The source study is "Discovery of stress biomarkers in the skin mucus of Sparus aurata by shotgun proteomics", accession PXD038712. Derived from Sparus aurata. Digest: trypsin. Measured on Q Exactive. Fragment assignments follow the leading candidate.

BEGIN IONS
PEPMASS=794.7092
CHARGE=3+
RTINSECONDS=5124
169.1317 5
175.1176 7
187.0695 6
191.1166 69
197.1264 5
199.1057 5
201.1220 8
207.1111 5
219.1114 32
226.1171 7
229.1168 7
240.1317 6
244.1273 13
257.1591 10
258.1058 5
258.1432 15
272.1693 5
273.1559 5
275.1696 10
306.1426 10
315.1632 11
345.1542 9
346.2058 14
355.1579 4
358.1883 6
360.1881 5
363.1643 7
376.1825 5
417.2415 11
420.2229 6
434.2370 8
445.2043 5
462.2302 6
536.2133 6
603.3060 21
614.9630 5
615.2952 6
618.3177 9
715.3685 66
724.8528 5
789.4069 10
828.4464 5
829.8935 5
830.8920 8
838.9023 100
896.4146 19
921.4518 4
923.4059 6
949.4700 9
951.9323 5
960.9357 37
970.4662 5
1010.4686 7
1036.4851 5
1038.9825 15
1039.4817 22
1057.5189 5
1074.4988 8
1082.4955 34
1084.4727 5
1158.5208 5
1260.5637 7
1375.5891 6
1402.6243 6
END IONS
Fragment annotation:
- GE internal, 187.07
- a2, 191.12
- LS internal, 201.12
- b2, 219.11
- SGV-H2O internal, 226.12
- VE internal, 229.12
- SGV internal, 244.13
- y2-H2O, 257.16
- GEA internal, 258.11
- y2-NH3, 258.14
- y2, 275.17
- b3, 306.14
- b4-H2O, 345.15
- y3, 346.21
- b4, 363.16
- y4, 417.24
- a5, 434.24
- b5, 462.23
- y6, 603.31
- y13^2+, 724.85
- y8, 789.41
- y15-H2O^2+, 829.89
- y15^2+, 838.90
- y16^2+, 896.41
- y17-H2O^2+, 951.93
- y17^2+, 960.94
- y18^2+, 1010.47
- y19^2+, 1038.98
- y19^2+ isotope, 1039.48
- y20^2+, 1082.50
Rank 1: AFSGVEDPMTREC[+57.0215]LSVGEAAQK (very high)
Mods: carbamidomethylation on C13; Elemental formula: C99H160N28O36S2; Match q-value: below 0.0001; From protein: Envoplakin a (evpla, A0A671YGU6); Organism: Sparus aurata; Precursor neutral mass: 2381.106 Da